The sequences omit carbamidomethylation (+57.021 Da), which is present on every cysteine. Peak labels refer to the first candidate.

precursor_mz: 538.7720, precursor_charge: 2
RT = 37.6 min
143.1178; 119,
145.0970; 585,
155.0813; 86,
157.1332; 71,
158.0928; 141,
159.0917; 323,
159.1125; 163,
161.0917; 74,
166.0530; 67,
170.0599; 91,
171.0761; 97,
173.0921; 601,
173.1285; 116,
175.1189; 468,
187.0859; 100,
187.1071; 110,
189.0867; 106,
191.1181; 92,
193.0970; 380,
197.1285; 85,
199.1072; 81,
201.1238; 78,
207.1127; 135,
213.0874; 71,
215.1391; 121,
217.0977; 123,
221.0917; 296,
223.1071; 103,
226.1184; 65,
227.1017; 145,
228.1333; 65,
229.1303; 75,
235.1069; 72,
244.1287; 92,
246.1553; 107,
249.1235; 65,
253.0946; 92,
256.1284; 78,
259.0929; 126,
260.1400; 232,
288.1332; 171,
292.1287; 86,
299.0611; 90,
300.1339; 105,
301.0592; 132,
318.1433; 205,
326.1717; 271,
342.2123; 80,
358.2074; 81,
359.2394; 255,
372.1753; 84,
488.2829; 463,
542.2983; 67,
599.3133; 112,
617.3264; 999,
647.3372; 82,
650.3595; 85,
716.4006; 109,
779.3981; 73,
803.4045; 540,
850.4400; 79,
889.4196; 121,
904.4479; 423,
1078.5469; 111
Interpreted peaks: y1+ = 175.1189, y2+ = 246.1553, y3+ = 359.2394, y4+ = 488.2829, y5+ = 617.3264, y6+ = 803.4045, y7+ = 904.4479, b2+ = 173.0921, y1-NH3+ = 158.0928, y2-NH3+ = 229.1303, y3-NH3+ = 342.2123, y5-H2O+ = 599.3133, b2-H2O+ = 155.0813, b3-H2O+ = 256.1284, a2+ = 145.0970, internal EE = 259.0929, internal TW-CO = 260.1400, internal TW = 288.1332, internal EEL = 372.1753, imm(W) = 159.0917
Peptide matches: {"TATWEELAR": "secure"}
PTMs: none
Calculated mass: 1075.5298 Da
Precursor mass error: -0.3 ppm
Explained intensity: 54%
Backbone bonds with an ion: 7 of 8
Neutral mass: 1075.529 Da
Specificity: one end was not made by the enzyme

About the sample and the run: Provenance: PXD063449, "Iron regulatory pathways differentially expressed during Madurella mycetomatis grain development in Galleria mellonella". The origin of the sample is Madurella mycetomatis. Sample details: strain: MM55; material: mycelia; treatment: iron limitation; time: 7 days; medium: iron-deplete yeast nitrogen base with glucose and glutamine, pH 6.5; extract: SDS lysate, FASP tryptic digest. The protein sample was treated with trypsin for digestion. Precursors were fragmented using HCD; instrument: Q Exactive.